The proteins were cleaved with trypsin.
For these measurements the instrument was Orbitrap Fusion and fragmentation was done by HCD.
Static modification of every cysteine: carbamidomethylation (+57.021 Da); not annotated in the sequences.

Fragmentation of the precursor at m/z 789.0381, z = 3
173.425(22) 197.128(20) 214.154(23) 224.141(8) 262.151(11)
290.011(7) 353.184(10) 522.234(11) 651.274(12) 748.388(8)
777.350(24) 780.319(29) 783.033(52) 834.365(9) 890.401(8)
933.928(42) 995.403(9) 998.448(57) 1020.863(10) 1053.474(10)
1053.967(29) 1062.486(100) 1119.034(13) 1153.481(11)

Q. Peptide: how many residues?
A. 20 amino acid residues.

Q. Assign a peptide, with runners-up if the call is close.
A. QLQESLLRDEGTSQEEMESR
P(correct): 0.99

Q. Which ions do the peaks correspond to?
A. 262.15 -> y2 +SR, 522.23 -> y4 +ME, 651.27 -> y5 +E, 780.32 -> y6 +E, 995.40 -> y8 +SQ, 1153.48 -> y10 +GT, 890.40 -> y15++, 933.93 -> y16++ +S, 998.45 -> y17++ +E, 1062.49 -> y18++ +Q, 1119.03 -> y19++ +L, 1053.47 -> y18-H2O++, 1053.97 -> y18-NH3++, 224.14 -> b2-H2O, 353.18 -> b3-NH3, 214.15 -> a2, 783.03 -> prec-H2O+++

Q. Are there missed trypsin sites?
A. 1 in total, after R8.